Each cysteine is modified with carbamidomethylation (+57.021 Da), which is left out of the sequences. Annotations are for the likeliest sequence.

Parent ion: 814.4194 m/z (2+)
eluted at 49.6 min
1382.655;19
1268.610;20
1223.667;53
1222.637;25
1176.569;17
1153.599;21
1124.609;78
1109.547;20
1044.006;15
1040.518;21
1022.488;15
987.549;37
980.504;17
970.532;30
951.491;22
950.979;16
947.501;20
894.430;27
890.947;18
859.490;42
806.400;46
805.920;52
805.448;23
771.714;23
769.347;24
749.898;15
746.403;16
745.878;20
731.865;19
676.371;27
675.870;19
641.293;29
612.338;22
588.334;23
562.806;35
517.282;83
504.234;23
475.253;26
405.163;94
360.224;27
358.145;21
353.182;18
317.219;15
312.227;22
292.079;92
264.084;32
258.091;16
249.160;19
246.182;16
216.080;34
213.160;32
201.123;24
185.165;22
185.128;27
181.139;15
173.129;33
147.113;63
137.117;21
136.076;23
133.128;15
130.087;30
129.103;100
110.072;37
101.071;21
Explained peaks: 101.071 = Q immonium; 110.072 = H immonium; 129.103 = y1-H2O; 130.087 = y1-NH3; 147.113 = y1; 185.165 = internal IV-CO; 213.160 = internal IV; 246.182 = y2; 264.084 = a2; 292.079 = b2; 360.224 = y3; 405.163 = b3; 475.253 = y4; 504.234 = b4; 562.806 = y10++; 588.334 = y5; 612.338 = y11++; 641.293 = b5; 769.347 = b6; 859.490 = y8; 970.532 = y9-NH3; 987.549 = y9; 1022.488 = b9-H2O; 1040.518 = b9; 1124.609 = y10; 1153.599 = b10; 1223.667 = y11; 1268.610 = b11; 1382.655 = b12
Call: CMIVHQGTILDNVK (prob. 99%)
PTMs: only the fixed ones; Molecular formula: C69H118N20O21S2; Intensity explained: 56%; Source protein: Transcriptional activator Myb (MYB, P10242); Position in protein: 374-387; Protein's organism: Homo sapiens; Residues whose order the peaks leave open: C1-M2, G7-I9

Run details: The sample derives from Homo sapiens. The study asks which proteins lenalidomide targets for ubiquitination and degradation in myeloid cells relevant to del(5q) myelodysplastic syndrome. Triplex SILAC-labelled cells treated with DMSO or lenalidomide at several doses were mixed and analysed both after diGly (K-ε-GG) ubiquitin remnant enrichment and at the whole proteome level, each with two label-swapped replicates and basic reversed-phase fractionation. The sample: extract: whole proteome; method: triplex SILAC (light/medium/heavy), basic reversed-phase fractionation, Q Exactive; silac mix: light DMSO, medium lenalidomide 1 uM, heavy lenalidomide 10 uM; fraction: 11. Cleaved with trypsin. Dissociation method: HCD.